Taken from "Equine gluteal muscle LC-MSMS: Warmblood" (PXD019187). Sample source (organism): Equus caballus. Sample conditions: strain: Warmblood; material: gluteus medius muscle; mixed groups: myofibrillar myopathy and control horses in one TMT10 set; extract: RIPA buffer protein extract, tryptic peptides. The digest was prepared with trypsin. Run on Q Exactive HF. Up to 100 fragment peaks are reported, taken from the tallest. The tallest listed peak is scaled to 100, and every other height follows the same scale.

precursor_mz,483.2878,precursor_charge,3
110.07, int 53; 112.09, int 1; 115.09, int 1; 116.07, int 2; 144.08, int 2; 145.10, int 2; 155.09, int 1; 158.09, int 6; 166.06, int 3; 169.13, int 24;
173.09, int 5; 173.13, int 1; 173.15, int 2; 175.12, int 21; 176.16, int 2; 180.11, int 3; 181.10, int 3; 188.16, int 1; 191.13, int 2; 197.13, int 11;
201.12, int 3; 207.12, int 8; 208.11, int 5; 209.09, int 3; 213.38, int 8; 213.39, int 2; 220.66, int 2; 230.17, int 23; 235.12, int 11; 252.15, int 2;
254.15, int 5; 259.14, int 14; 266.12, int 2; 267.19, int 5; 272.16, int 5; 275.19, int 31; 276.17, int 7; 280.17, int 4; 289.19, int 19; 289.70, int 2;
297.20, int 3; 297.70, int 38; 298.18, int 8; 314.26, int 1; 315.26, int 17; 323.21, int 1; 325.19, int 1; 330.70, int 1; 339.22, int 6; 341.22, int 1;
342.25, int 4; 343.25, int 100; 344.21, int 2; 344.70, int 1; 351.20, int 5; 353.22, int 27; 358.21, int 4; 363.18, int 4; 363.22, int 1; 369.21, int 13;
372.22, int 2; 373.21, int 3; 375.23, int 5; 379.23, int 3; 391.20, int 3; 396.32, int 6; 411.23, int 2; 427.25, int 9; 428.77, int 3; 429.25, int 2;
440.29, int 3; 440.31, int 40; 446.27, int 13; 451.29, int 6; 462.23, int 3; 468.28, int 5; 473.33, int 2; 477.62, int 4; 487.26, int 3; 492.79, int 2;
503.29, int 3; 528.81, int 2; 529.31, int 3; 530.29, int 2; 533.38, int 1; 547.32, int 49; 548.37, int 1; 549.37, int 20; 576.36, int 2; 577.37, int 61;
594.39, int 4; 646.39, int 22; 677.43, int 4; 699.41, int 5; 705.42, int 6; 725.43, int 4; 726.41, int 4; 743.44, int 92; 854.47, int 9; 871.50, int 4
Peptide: [+229.1629]-LPHQPVTAVTR
Confidence: 99%
Molecular formula: C62[13C]4H111N18[15N]O17 | Error: -6.5 ppm | Matched intensity: 80% | Bond coverage: 10 of 10 | Protein: Smoothelin like 2 (SMTNL2, A0A3Q2H2M7) | Position in protein: 193-203 | Species: Equus caballus | Precursor neutral mass: 1446.842 Da
Assignments: b(1) = 343.25; y(7) = 743.44; b(3) = 577.37; H immonium = 110.07; y(5) = 547.32; b(2) = 440.31; b(4)^2+ = 353.22; internal-PV-28 = 169.13; tag ion = 230.17; y(6) = 646.39; y(1) = 175.12; a(3) = 549.37; b(3)^2+ = 289.19; a(1) = 315.26; y(2)-17 = 259.14; internal-PVTA = 369.21; y(4) = 446.27; internal-PV = 197.13; internal-PH = 235.12; y(8)-18^2+ = 427.25; y(8)-17 = 854.47; internal-PH-28 = 207.12; internal-PVT = 298.18; y(2) = 276.17; b(4) = 705.42; y(1)-17 = 158.09; internal-PVTAV = 468.28; internal-VTA = 272.16; y(3) = 375.23; internal-TA = 173.09; internal-VTA-18 = 254.15; y(7)-17 = 726.41; y(8) = 871.50; y(7)-18 = 725.43; a(4) = 677.43; y(3)-17 = 358.21; precursor-17^3+ = 477.62; internal-PVT-18 = 280.17; internal-PHQ = 363.18; internal-VT = 201.12; y(5)-18 = 529.31; internal-TAVT = 373.21; b(8)-17^2+ = 528.81; y(4)-17 = 429.25; internal-HQ = 266.12; y(7)^2+ = 372.22; y(5)-17 = 530.29; b(4)-18^2+ = 344.21; internal-TA-28 = 145.10; b(7)-18^2+ = 492.79; internal-VT-28 = 173.13; internal-QPV = 325.19; R-17 immonium = 112.09; y(7)-18^2+ = 363.22; b(4)-17^2+ = 344.70